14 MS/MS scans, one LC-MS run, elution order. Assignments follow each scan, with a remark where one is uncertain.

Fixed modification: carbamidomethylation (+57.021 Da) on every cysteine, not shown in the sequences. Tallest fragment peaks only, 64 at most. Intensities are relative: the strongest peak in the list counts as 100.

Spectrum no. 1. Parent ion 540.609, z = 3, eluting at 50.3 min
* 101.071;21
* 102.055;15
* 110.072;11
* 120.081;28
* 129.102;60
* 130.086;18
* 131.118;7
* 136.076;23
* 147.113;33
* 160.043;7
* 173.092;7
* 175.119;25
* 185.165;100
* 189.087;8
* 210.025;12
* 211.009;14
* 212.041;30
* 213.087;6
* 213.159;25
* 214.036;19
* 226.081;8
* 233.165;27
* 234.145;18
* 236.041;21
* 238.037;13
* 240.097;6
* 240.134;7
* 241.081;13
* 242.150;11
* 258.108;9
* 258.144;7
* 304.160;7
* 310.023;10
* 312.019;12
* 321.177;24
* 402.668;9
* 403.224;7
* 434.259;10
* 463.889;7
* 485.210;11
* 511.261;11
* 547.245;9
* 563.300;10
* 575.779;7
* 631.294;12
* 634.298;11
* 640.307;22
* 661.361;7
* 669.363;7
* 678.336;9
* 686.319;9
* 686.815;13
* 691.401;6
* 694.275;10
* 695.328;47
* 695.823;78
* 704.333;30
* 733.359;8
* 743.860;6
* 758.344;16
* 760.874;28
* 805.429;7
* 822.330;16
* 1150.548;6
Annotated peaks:
  101.071 Q immonium
  102.055 E immonium
  129.102 y1-H2O
  130.086 y1-NH3
  147.113 y1
  185.165 a2
  213.159 b2
  234.145 y2
  240.097 int. QE-H2O
  240.134 int. KE-H2O
  242.150 int. LQ
  258.108 int. QE
  258.144 int. KE
  321.177 y3
  403.224 y7++
  434.259 y4
  511.261 y9++
  563.300 y5
  575.779 y10++
  631.294 y11-H2O++
  640.307 y11++
  691.401 y6
  695.328 y12-H2O++
  695.823 y12-NH3++
  704.333 y12++
  760.874 y13++
  805.429 y7
  1150.548 y10
Potential peptides: {"VLQEESQ[Deamidated]NKEISSK": "good"}
Theoretical neutral mass: 1618.8050 Da; Observed mass: 1618.805 Da; Residues whose order the peaks leave open: S6-Q7

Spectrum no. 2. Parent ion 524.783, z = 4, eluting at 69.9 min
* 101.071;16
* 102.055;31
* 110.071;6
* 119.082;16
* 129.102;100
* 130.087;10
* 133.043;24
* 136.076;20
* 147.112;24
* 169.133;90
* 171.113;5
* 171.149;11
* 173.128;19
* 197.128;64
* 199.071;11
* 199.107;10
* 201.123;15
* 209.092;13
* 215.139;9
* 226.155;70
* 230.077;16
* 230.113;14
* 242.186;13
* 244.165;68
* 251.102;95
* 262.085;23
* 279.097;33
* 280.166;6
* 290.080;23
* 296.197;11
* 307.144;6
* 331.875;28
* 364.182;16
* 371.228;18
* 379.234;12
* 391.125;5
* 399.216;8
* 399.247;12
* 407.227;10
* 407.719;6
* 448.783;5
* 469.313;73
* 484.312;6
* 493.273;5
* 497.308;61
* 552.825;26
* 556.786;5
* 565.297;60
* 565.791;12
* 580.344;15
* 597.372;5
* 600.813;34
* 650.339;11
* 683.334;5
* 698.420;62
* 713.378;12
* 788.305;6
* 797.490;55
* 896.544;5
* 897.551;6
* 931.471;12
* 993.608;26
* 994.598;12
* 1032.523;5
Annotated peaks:
  101.071 Q immonium
  102.055 E immonium
  129.102 y1-H2O
  130.087 y1-NH3
  133.043 C(cam) immonium
  147.112 y1
  226.155 y2-H2O
  242.186 b2
  244.165 y2
  296.197 int. PVV
  331.875 y9+++
  371.228 b3
  391.125 int. TCE
  399.247 y7++
  407.719 b7++
  448.783 y8++
  469.313 y4
  484.312 b4
  497.308 y9++
  552.825 y10-H2O++
  580.344 y5-NH3
  597.372 y5
  698.420 y6
  713.378 b6
  797.490 y7
  993.608 y9
Potential peptides: {"IKELN[Deamidated]NTCEPVVTQPKPK": "good", "IKELNN[Deamidated]TCEPVVTQPKPK": "speculative"}
The peaks do not settle the modification site.
Theoretical neutral mass: 2095.0983 Da; Observed mass: 2095.103 Da; Residues whose order the peaks leave open: I1-K2, N5-N6, C8-E9, P15-K16

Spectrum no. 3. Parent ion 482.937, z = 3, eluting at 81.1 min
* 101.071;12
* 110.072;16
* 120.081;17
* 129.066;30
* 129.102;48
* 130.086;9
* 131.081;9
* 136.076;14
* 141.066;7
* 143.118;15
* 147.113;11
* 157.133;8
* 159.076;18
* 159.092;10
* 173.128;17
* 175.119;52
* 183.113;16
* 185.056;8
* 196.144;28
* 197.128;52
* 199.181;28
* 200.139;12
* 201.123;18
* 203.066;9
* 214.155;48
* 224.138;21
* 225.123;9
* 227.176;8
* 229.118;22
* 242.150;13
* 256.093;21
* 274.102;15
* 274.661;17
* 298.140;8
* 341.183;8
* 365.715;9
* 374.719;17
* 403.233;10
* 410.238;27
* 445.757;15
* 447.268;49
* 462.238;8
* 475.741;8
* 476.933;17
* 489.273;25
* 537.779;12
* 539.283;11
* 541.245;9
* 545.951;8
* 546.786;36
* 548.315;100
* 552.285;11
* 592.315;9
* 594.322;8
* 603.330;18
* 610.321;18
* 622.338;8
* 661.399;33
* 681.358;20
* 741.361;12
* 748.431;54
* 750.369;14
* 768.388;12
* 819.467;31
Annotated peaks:
  101.071 a1
  131.081 int. SA-CO
  141.066 int. SA-H2O
  159.076 int. SA
  173.128 int. SL-CO
  175.119 y1
  183.113 int. SL-H2O
  185.056 int. DS-H2O
  199.181 int. IL-CO
  201.123 int. SL
  203.066 int. DS
  214.155 a2
  224.138 y4++
  225.123 b2-NH3
  227.176 int. IL
  229.118 int. LD
  242.150 b2
  256.093 int. DSA-H2O
  274.102 int. DSA
  274.661 y5++
  365.715 y7-H2O++
  374.719 y7++
  410.238 y8++
  445.757 y9++
  447.268 y4
  476.933 p-H2O+++
  489.273 y10++
  537.779 y11-H2O++
  539.283 b5-H2O
  546.786 y11++
  548.315 y5
  594.322 y12-H2O++
  603.330 y12++
  610.321 b6-H2O
  661.399 y6
  681.358 b7-H2O
  748.431 y7
  768.388 b8-H2O
  819.467 y8
Potential peptides: {"QILDSAASLTGSKR": "firm"}
Theoretical neutral mass: 1445.7838 Da; Observed mass: 1445.789 Da; Residues whose order the peaks leave open: Q1-I2, G11-K13

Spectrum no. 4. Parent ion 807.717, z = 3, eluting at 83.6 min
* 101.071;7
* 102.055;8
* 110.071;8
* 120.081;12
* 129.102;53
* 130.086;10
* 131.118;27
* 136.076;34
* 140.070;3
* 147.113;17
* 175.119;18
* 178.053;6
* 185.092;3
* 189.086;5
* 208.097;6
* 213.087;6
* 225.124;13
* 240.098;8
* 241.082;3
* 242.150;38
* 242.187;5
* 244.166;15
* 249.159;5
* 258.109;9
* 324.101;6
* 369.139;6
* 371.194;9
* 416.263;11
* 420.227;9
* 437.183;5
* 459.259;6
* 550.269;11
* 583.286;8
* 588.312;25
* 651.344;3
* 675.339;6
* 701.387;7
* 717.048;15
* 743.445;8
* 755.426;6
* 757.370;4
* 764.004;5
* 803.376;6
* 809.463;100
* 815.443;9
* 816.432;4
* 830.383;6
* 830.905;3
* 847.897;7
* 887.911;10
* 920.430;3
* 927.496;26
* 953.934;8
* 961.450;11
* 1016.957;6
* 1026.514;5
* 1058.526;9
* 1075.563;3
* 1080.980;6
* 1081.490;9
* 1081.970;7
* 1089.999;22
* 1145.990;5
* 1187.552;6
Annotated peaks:
  101.071 Q immonium
  102.055 E immonium
  120.081 F immonium
  175.119 y1
  225.124 b2-NH3
  242.150 b2
  371.194 b3
  416.263 y3
  588.312 y5
  701.387 y6
  757.370 y13-NH3++
  815.443 y7
  887.911 y15++
  961.450 y16++
  1016.957 y17-NH3++
  1058.526 y9
  1081.490 y18-NH3++
  1089.999 y18++
Potential peptides: {"LQEQFDEQSKENENIGDQLR with an M+1 precursor": "good"}
Theoretical neutral mass: 2419.1252 Da; Observed mass: 2420.129 Da (M+1 peak); Residues whose order the peaks leave open: L1-Q2, D6-E11, N12-E13, G16-D17, Q18-L19

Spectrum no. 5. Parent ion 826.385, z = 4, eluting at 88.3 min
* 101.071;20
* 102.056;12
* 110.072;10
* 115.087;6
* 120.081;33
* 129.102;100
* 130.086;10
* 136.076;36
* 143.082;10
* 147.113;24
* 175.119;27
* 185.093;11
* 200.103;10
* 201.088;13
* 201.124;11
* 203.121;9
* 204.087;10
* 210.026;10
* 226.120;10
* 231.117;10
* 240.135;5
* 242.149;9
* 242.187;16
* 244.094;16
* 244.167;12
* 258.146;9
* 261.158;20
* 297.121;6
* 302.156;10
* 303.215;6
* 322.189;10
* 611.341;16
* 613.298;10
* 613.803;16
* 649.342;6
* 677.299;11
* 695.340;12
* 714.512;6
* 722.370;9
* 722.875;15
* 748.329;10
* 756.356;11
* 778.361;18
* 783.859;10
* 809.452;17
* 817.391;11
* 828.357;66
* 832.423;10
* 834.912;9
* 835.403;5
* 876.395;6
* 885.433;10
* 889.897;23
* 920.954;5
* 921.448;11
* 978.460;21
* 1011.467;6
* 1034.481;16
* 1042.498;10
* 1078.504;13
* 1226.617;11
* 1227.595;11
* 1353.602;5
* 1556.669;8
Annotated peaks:
  101.071 Q immonium
  102.056 E immonium
  120.081 F immonium
  129.102 y1-H2O
  130.086 y1-NH3
  147.113 y1
  261.158 y2
  695.340 y18+++
  748.329 b7
  778.361 y13++
  834.912 y14++
  876.395 b8
  885.433 y15++
  920.954 y16++
  921.448 y16++ 13C
  978.460 y17++
  1042.498 y18++
  1353.602 y11
Potential peptides: {"GNKEFGDQAEAAQDATLTTTTFQNEDEKNK with an M+1 precursor": "good"}
Theoretical neutral mass: 3300.5018 Da; Observed mass: 3301.511 Da (M+1 peak); Residues whose order the peaks leave open: G1-D7, A9-A12, T20-K28

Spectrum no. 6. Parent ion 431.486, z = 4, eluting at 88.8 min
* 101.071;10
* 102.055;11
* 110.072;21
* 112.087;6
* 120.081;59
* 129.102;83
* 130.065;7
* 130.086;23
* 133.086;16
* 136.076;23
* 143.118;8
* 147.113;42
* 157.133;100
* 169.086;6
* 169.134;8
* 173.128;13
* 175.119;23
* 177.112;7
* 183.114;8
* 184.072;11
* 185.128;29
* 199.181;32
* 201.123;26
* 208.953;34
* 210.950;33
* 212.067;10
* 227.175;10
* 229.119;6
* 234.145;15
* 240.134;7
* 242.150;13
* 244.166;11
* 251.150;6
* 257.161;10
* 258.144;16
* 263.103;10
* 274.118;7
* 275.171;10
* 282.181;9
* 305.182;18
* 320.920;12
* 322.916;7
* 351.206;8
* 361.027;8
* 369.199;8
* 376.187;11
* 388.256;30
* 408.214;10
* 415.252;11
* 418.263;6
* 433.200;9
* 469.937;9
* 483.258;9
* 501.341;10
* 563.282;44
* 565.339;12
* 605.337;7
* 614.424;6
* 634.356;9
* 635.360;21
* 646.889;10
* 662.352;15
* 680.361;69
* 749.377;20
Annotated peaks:
  101.071 Q immonium
  110.072 H immonium
  129.102 y1-H2O
  130.086 y1-NH3
  147.113 y1
  212.067 b2-NH3
  257.161 y2-H2O
  258.144 y2-NH3
  275.171 y2
  388.256 y3
  469.937 y12+++
  501.341 y4
  614.424 y5
  646.889 y11++
Potential peptides: {"NNSN[Deamidated]GHQLKDLILQK": "fair", "NNSNGHQLKDLILQK with an M+1 precursor": "speculative", "N[Deamidated]NSNGHQLKDLILQK": "speculative", "NN[Deamidated]SNGHQLKDLILQK": "speculative"}
Observed mass: 1721.915 Da

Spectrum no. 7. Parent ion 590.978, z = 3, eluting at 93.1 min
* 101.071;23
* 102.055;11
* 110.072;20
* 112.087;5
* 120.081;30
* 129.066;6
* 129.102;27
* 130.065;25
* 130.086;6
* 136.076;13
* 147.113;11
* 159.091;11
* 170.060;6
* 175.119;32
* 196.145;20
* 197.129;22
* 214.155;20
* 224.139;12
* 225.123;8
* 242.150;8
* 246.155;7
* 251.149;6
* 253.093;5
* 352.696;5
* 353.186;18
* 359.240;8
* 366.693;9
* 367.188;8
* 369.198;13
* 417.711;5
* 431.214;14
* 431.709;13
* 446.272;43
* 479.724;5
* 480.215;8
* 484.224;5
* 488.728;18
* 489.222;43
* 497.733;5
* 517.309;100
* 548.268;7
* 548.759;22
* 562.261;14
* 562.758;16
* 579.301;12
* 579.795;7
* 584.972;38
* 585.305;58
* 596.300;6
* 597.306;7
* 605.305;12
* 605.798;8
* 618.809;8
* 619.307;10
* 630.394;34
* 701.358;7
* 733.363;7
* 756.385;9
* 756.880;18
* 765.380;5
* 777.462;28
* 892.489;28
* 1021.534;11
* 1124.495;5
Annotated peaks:
  101.071 a1
  102.055 E immonium
  110.072 H immonium
  112.087 R-NH3 immonium
  120.081 F immonium
  175.119 y1
  214.155 a2
  224.139 b2-H2O
  225.123 b2-NH3
  242.150 b2
  246.155 y2
  253.093 int. DH
  353.186 b3-NH3
  359.240 y3
  366.693 b6-H2O++
  367.188 b6-NH3++
  431.214 b7-H2O++
  431.709 b7-NH3++
  446.272 y4
  488.728 b8-H2O++
  489.222 b8-NH3++
  497.733 b8++
  517.309 y5
  562.261 b9-H2O++
  562.758 b9-NH3++
  579.795 y10++
  584.972 p-H2O+++
  585.305 p-NH3+++
  596.300 b5-NH3
  618.809 b10-H2O++
  619.307 b10-H2O++ 13C
  630.394 y6
  701.358 y12++
  733.363 b6-NH3
  756.385 y13-H2O++
  756.880 y13-NH3++
  777.462 y7
  892.489 y8
  1021.534 y9
  1124.495 b9-NH3
Potential peptides: {"QLQKDHEDFLASLAR": "firm"}
Theoretical neutral mass: 1769.9060 Da; Observed mass: 1769.912 Da; Residues whose order the peaks leave open: Q1-L2, K4-D5

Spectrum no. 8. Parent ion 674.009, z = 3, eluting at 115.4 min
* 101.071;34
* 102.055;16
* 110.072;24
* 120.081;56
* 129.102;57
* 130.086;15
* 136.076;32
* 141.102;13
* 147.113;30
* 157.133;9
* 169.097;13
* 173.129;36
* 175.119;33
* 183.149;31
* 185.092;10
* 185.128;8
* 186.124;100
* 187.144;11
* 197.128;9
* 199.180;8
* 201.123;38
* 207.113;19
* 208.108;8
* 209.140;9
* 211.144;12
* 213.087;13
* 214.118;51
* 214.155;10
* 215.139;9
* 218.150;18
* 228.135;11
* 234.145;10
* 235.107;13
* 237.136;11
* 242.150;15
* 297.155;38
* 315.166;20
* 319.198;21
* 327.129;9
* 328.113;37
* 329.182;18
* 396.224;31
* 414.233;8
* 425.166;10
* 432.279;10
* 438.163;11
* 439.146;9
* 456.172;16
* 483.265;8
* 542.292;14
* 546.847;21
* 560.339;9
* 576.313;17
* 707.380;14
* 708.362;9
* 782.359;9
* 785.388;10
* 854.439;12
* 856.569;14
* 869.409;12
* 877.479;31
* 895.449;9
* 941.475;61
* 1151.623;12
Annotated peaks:
  101.071 Q immonium
  120.081 F immonium
  129.102 y1-H2O
  130.086 y1-NH3
  147.113 y1
  183.149 int. PI-CO
  185.092 int. PD-CO
  186.124 a2
  187.144 int. LT-CO
  197.128 int. LT-H2O
  201.123 y2-NH3
  207.113 int. SF-CO
  211.144 int. PI
  213.087 int. PD
  214.118 b2
  214.155 int. QL-CO
  215.139 int. LT
  218.150 y2
  228.135 int. VQ
  235.107 int. SF
  242.150 int. QL
  297.155 b3-H2O
  315.166 b3
  319.198 y3
  328.113 int. PDD
  329.182 int. TVQ
  396.224 b4-H2O
  414.233 b4
  425.166 int. PDDP
  432.279 y4
  456.172 int. QPDD
  542.292 b5
  560.339 y5
  576.313 y10++
  707.380 y6
  854.439 y7
  869.409 b8
  877.479 y8-CH4SO
  895.449 y16-NH3++
  941.475 y8
  1151.623 y10
Potential peptides: {"NVTVQPDDPISFM[Oxidation]QLTAK": "firm"}
Theoretical neutral mass: 2018.9983 Da; Observed mass: 2019.005 Da; Residues whose order the peaks leave open: N1-V2, P6-D8, P9-I10

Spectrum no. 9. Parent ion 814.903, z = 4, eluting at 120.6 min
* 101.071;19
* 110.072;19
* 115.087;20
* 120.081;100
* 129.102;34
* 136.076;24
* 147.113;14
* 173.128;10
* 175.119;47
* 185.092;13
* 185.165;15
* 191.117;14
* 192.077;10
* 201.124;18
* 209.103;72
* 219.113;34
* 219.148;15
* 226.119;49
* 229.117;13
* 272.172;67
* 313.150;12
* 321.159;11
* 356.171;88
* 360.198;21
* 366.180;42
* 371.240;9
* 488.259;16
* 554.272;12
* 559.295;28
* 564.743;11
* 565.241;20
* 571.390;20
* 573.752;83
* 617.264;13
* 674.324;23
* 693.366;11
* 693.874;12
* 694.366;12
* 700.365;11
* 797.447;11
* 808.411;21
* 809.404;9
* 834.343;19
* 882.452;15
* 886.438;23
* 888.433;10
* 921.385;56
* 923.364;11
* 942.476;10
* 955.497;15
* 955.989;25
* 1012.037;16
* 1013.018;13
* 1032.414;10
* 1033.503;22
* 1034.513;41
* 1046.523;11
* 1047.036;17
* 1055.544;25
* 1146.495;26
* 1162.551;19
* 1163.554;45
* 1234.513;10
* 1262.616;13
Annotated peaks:
  101.071 Q immonium
  110.072 H immonium
  120.081 F immonium
  173.128 int. IS-CO
  175.119 y1
  185.092 int. SP
  201.124 int. IS
  209.103 b2
  226.119 int. PQ
  313.150 int. PQS
  356.171 b3
  360.198 y3
  488.259 y4
  559.295 y5
  564.743 y10-H2O++
  565.241 y10-NH3++
  573.752 y10++
  617.264 y11++
  674.324 y6
  694.366 b7
  808.411 b8
  834.343 y7
  888.433 b9-NH3
  921.385 y8
  955.497 b17++
  1012.037 b18++
  1032.414 y9-NH3
  1034.513 b10-H2O
  1047.036 b19-NH3++
  1055.544 b19++
  1146.495 y10
Potential peptides: {"AHFPLGANPFLERPQSFISPQSCDAQGQR with an M+1 precursor": "good"}
Theoretical neutral mass: 3254.5680 Da; Observed mass: 3255.583 Da (M+1 peak); Residues whose order the peaks leave open: A1-H2, P4-A7, P9-F17, P20-Q21, G27-Q28

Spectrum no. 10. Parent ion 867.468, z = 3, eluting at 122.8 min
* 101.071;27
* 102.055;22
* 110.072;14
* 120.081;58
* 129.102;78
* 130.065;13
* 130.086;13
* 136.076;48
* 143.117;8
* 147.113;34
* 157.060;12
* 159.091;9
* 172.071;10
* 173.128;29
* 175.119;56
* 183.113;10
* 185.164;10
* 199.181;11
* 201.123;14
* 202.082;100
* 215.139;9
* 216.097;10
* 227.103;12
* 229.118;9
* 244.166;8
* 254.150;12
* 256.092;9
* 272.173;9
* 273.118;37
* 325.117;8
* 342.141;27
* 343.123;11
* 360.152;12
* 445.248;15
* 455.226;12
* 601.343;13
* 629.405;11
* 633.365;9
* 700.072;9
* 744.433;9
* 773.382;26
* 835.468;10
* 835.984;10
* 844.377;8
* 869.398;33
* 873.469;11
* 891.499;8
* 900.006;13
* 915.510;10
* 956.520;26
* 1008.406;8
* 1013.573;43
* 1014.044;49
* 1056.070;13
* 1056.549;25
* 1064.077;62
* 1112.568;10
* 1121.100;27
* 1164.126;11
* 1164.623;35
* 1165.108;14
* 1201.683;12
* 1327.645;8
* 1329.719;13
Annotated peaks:
  101.071 Q immonium
  102.055 E immonium
  175.119 y1
  202.082 b2
  256.092 b3-NH3
  273.118 b3
  342.141 b4-H2O
  343.123 b4-NH3
  360.152 b4
  455.226 b5-H2O
  601.343 y10++
  629.405 y5
  744.433 y6
  835.468 y14++
  873.469 y7
  956.520 y16++
  1013.573 y17++
  1064.077 y18++
  1164.126 y20++
  1164.623 y20++ 13C
  1201.683 y10
Potential peptides: {"SNASLTNNQNLIQSLKEDLNKVR with an M+1 precursor": "fair", "SNASLTN[Deamidated]NQNLIQSLKEDLNKVR": "speculative"}
The 1 Da shift has two readings: isotope or deamidation.
Observed mass: 2599.382 Da (M+1 peak)

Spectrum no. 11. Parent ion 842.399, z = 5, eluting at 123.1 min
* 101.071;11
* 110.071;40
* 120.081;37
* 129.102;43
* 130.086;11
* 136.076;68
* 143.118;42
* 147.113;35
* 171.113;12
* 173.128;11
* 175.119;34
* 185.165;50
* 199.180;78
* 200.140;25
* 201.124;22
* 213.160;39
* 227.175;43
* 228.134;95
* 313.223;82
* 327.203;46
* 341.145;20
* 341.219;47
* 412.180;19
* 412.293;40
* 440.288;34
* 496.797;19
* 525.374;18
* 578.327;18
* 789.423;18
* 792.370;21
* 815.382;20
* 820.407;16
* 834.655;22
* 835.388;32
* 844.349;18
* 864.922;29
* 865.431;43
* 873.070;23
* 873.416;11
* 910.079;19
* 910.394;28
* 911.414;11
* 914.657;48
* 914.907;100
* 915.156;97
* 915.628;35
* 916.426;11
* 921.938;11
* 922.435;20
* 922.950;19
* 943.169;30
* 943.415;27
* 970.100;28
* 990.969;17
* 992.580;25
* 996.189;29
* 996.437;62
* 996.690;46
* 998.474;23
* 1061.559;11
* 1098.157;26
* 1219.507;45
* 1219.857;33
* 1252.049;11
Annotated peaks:
  101.071 Q immonium
  110.071 H immonium
  120.081 F immonium
  136.076 Y immonium
  175.119 y1
  199.180 a2
  227.175 b2
  864.922 y14++
  865.431 y14++ 13C
  921.938 y15++
  922.435 y15++ 13C
  1252.049 y20++
Potential peptides: {"ILSACEKNPTDAYQLNYDMHNPFDICAASYRPIYR with an M+1 precursor": "tentative"}
Observed mass: 4206.959 Da (M+1 peak)

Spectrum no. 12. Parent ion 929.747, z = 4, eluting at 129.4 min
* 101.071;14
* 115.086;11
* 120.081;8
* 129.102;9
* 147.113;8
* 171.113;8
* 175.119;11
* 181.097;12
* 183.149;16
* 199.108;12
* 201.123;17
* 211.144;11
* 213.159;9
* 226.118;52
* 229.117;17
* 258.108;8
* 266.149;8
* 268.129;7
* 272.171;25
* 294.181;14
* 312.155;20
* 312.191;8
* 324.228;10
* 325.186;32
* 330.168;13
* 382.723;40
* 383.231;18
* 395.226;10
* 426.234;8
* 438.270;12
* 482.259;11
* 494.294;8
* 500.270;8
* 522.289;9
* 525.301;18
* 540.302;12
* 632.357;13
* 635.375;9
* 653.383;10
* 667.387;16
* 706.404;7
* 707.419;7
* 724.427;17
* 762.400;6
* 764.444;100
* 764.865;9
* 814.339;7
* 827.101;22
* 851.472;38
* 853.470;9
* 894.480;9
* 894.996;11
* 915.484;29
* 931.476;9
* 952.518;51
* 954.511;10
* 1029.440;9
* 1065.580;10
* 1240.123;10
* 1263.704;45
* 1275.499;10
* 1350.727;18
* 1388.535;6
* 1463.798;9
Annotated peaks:
  101.071 Q immonium
  171.113 int. TP-CO
  175.119 y1
  181.097 int. TP-H2O
  183.149 int. PI-CO
  199.108 int. TP
  201.123 a2
  211.144 int. PI
  213.159 int. VL
  226.118 int. PQ
  229.117 b2
  272.171 y2
  294.181 int. TPI-H2O
  312.155 b3-H2O
  312.191 int. TPI
  324.228 int. PIL
  325.186 int. PQV
  330.168 b3
  382.723 y7++
  426.234 y8++
  438.270 int. PQVL
  500.270 int. PTITS
  522.289 b5-H2O
  525.301 int. PQVLS
  540.302 b5
  632.357 y12++
  635.375 b6-H2O
  653.383 b6
  667.387 y6
  706.404 b7-H2O
  724.427 b7
  764.444 y7
  851.472 y8
  952.518 y9
  1263.704 y12
  1350.727 y13
  1463.798 y14
Potential peptides: {"EVTPILAQTQSSGPQTSTTPQVLSPTITSPPNALPR with an M+1 precursor": "fair", "EVTPILAQ[Deamidated]TQSSGPQTSTTPQVLSPTITSPPNALPR": "speculative"}
Observed mass: 3714.959 Da (M+1 peak)

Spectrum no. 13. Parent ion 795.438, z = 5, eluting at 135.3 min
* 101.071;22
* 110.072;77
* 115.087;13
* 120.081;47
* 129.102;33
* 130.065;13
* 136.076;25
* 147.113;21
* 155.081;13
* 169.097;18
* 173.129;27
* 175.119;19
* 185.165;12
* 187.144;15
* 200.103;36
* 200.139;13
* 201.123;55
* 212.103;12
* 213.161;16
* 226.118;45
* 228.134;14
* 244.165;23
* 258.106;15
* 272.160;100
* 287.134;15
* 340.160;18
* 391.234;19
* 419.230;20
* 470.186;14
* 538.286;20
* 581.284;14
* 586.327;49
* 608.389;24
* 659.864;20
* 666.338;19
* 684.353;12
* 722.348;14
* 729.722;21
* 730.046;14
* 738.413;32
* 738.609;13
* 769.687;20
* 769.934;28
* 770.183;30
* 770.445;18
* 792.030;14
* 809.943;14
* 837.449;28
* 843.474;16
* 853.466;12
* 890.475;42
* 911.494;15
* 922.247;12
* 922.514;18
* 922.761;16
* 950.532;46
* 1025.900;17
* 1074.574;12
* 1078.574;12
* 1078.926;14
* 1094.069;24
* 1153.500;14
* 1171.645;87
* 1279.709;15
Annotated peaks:
  101.071 a1
  110.072 H immonium
  120.081 F immonium
  129.102 y1-H2O
  147.113 y1
  200.103 b2
  272.160 int. LGT
  287.134 b3
  340.160 int. PQN
  419.230 y7++
  722.348 b7-NH3
  837.449 y7
  853.466 y23+++
  911.494 y16++
  950.532 y8
  1025.900 y28+++
  1279.709 y23++
Potential peptides: {"QASPQNLGTPGLLHPQTSPLLHSLVGQHILSVQQFTK with an M+1 precursor": "tentative"}
Observed mass: 3972.154 Da (M+1 peak)

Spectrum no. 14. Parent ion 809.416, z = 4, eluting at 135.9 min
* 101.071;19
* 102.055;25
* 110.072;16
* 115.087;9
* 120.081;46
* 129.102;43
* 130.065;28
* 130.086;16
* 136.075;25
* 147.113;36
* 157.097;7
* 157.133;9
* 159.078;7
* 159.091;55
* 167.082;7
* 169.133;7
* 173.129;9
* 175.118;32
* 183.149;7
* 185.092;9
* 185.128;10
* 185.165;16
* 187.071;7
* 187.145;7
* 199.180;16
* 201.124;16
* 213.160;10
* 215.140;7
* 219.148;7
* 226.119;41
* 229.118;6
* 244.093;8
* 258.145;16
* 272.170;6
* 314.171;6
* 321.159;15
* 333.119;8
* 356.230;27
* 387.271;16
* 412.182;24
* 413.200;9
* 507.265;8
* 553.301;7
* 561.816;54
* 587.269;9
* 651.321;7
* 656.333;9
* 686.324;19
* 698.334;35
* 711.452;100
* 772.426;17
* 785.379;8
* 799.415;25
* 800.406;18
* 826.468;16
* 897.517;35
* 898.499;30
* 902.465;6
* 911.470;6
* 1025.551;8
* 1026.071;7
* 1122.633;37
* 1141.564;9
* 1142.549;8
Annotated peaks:
  101.071 Q immonium
  102.055 E immonium
  129.102 int. VG-CO
  157.097 int. VG
  159.078 int. GE-CO
  159.091 W immonium
  173.129 int. SL-CO
  175.118 y1
  185.092 b3-H2O++
  185.165 int. VL-CO
  187.071 int. GE
  201.124 int. SL
  213.160 int. VL
  226.119 int. PQ
  229.118 int. LD
  244.093 int. GGE
  258.145 b2
  356.230 y6++
  387.271 y3
  412.182 int. DPQA
  413.200 int. PSLD
  553.301 y10-NH3++
  561.816 y10++
  587.269 b5
  686.324 b6
  711.452 y6
  799.415 b7
  826.468 y7
  897.517 y8
  898.499 b8
  1122.633 y10
  1141.564 b11
Potential peptides: {"KEEEAVLVGGEWSPSLDGLDPQADPQVLVR with an M+1 precursor": "good"}
Theoretical neutral mass: 3232.6252 Da; Observed mass: 3233.635 Da (M+1 peak); Residues whose order the peaks leave open: K1-E2, E3-A5, G9-E11, W12-D20, P21-Q22, P25-V27, L28-V29

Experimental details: Material from Homo sapiens was analysed. Peptides were produced with trypsin as the protease. The experiment used HCD for fragmentation.